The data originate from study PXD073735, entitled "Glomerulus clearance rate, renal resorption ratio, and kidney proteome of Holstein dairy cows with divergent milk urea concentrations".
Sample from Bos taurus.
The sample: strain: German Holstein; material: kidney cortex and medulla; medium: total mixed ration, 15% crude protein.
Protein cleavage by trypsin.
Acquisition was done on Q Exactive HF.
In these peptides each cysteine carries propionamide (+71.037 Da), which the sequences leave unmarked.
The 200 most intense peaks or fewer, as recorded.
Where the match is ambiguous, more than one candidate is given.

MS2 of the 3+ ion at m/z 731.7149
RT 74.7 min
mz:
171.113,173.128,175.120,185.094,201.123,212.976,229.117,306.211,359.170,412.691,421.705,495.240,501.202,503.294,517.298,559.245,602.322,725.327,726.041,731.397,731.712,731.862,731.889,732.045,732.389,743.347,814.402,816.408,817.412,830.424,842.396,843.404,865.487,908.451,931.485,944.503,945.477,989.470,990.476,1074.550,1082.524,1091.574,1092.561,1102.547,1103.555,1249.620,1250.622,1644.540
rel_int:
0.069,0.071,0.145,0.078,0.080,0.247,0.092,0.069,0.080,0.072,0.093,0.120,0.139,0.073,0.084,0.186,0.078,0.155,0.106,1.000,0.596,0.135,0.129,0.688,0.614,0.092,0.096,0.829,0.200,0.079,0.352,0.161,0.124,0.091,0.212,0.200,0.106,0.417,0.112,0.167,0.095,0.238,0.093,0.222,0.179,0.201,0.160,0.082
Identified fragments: {"816.408": "y7", "732.045": "precursor³⁺ isotope", "731.712": "precursor³⁺", "989.470": "b9", "842.396": "b8", "1091.574": "y9", "1102.547": "b10", "1249.620": "b11", "944.503": "y8", "817.412": "y7 isotope", "559.245": "b5", "1103.555": "b10 isotope", "1074.550": "y9-NH3", "843.404": "b8 isotope", "1250.622": "b11 isotope", "725.327": "b7-H2O", "495.240": "b9²⁺", "990.476": "b9 isotope", "726.041": "precursor-NH3³⁺", "814.402": "a8", "421.705": "b8²⁺", "517.298": "y4", "359.170": "b3", "185.094": "int(PS)", "412.691": "b8-H2O²⁺"}
ID: RSDAEPSVFLFKPSDEQLK
Probability correct: 0.90
Modifications: none; Formula: C98H153N25O32; Precursor mass error: +5.2 ppm; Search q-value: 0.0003; From protein: IGK protein (IGK, Q05B55); Organism: Bos taurus; Residues the ladder does not order: R1-D3, A4-E5, P6-V8, P13-D15, E16-K19